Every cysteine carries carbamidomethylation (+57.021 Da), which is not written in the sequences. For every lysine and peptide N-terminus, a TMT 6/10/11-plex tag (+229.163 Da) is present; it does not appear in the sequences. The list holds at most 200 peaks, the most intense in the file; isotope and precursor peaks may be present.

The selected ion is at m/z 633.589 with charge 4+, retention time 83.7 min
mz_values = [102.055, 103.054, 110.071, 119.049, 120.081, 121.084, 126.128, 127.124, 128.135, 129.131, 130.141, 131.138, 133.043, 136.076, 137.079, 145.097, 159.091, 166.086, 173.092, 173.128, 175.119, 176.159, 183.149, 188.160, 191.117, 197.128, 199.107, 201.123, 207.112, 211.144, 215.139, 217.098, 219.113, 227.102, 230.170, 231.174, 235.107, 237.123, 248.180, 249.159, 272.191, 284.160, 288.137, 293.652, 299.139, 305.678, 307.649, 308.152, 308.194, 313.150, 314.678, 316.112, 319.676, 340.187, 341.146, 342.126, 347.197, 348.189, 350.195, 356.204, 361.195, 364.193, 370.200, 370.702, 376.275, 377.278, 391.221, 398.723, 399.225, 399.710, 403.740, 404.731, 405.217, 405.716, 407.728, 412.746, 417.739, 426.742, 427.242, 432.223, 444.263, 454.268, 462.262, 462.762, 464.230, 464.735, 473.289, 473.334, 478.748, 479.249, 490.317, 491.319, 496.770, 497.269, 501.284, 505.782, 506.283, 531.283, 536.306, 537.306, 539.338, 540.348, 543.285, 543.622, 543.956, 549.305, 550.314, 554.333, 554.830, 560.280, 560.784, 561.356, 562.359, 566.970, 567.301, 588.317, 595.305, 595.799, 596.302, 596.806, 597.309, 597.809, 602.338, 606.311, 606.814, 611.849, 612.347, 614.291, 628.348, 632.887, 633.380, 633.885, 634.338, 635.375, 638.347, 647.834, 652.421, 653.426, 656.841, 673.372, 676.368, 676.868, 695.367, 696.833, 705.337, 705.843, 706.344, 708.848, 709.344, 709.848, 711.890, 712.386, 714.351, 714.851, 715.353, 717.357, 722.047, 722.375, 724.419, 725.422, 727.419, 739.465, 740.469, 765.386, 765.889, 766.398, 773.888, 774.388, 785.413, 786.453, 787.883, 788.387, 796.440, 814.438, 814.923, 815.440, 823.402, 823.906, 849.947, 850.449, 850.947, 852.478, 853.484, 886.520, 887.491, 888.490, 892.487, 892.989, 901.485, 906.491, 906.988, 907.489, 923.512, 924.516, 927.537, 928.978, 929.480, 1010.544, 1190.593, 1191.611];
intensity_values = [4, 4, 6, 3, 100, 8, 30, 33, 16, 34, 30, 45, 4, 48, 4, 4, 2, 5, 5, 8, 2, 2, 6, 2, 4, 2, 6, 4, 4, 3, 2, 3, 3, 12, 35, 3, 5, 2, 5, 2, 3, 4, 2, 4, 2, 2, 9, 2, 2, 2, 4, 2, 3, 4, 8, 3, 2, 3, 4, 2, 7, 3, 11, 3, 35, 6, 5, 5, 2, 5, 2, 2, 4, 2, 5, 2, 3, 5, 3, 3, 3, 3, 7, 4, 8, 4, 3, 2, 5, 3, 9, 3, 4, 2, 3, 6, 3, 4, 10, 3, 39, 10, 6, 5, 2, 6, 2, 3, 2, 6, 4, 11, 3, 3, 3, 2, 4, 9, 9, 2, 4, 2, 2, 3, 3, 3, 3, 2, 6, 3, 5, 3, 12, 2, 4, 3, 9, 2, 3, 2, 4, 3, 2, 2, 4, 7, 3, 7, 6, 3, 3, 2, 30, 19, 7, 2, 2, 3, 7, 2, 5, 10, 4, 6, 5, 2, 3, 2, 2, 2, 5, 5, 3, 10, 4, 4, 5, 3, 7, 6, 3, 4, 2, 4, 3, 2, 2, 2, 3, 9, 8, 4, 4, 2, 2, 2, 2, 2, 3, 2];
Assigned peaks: 120.081 [immonium F] | 136.076 [immonium Y] | 131.138 [tag reporter] | 539.338 [y2] | 230.170 [whole tag] | 376.275 [y1] | 129.131 [tag reporter] | 127.124 [tag reporter] | 714.351 [b12^2+] | 130.141 [tag reporter] | 126.128 [tag reporter] | 714.851 [b12^2+ 13C] | 128.135 [tag reporter] | 370.200 [b5^2+] | 739.465 [y4] | 652.421 [y3] | 173.128 [internal SL-28] | 121.084 [immonium F 13C] | 715.353 [b12^2+ 13C2] | 462.262 [b7^2+] | 705.843 [b12-17^2+] | 361.195 [b5-18^2+] | 505.782 [b8^2+] | 377.278 [y1 13C] | 110.071 [immonium H] | 235.107 [internal FS] | 426.742 [b6^2+] | 788.387 [b13^2+ 13C] | 787.883 [b13^2+] | 823.402 [b14^2+] | 705.337 [b12-18^2+] | 923.512 [b7] | 496.770 [b8-18^2+] | 740.469 [y4 13C] | 207.112 [internal FS-28] | 886.520 [y5] | 462.762 [b7^2+ 13C] | 137.079 [immonium Y 13C] | 852.478 [b6] | 201.123 [internal SL] | 638.347 [b4] | 191.117 [internal FA-28] | 444.263 [b2] | 370.702 [b5^2+ 13C] | 506.283 [b8^2+ 13C] | 606.311 [b10^2+] | 606.814 [b10^2+ 13C] | 231.174 [whole tag 13C] | 319.676 [b4^2+] | 706.344 [b12-17^2+ 13C] | 417.739 [b6-18^2+] | 823.906 [b14^2+ 13C] | 348.189 [internal FSL] | 656.841 [b11^2+] | 217.098 [internal FS-18] | 647.834 [b11-18^2+] | 473.289 [a3] | 219.113 [internal FA] | 427.242 [b6^2+ 13C] | 501.284 [b3] | 497.269 [b8-18^2+ 13C] | 215.139 [internal TL] | 853.484 [b6 13C] | 653.426 [y3 13C] | 1010.544 [b8] | 924.516 [b7 13C] | 197.128 [internal TL-18]
Suggested sequence: VDGHTLASSNTDFAFSLYK, 90%
Molecular formula: C109[13C]8H177N25[15N]2O35
Theoretical neutral mass: 2530.3109 Da
Share of listed intensity explained: 58%
Bonds covered: 16 of 18
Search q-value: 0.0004
Precursor neutral mass: 2530.327 Da
Residues the ladder does not order: V1-D2, S9-N10

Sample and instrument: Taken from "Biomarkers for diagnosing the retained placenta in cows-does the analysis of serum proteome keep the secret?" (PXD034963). The sample originates from Bos taurus. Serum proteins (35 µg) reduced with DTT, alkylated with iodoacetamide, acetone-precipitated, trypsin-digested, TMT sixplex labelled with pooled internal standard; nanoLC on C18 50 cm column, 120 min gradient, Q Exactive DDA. The sample: material: serum; time: 12-24 h after calving; mixed groups: retained placenta and physiologic puerperium samples plus pooled internal standard. The enzyme used for digestion was trypsin. These spectra were measured on Q Exactive.